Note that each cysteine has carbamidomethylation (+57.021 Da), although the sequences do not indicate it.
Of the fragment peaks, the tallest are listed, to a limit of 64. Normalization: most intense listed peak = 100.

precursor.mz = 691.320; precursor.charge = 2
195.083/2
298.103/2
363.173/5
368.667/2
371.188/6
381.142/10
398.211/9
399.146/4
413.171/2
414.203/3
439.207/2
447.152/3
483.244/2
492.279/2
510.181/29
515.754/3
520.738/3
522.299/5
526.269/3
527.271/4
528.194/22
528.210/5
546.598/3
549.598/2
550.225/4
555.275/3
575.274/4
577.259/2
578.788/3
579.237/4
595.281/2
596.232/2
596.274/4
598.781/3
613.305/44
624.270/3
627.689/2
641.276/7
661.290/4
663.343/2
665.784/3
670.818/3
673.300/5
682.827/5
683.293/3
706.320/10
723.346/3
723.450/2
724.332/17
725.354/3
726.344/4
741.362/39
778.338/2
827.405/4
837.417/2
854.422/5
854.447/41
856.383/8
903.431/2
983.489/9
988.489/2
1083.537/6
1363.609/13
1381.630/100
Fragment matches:
398.211: y_3 +NHK
526.269: y_4 +Q
613.305: y_5 +S
741.362: y_6 +Q
371.188: y_6(2+)
854.447: y_7 +L
983.489: y_8 +E
298.103: b_3 +[Gln->pyro-Glu]-QGE
399.146: b_4 +T
528.194: b_5 +E
641.276: b_6 +L
596.274: y_5-17
723.346: y_6-18
724.332: y_6-17
837.417: y_7-17
483.244: y_8-18(2+)
598.781: y_10-17(2+)
381.142: b_4-18
510.181: b_5-18
1381.630: p
Shortlist:
#1 [Gln->pyro-Glu]-QGETELQSQNHK, probability 99%
Modified residues: cyclisation to pyroglutamate on the N-terminus
Calculated monoisotopic mass: 1380.6270 Da
Bonds covered: 7 of 11

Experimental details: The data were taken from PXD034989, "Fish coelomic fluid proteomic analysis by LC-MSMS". Peptides were produced with trypsin as the protease. MS/MS acquired on timsTOF Pro.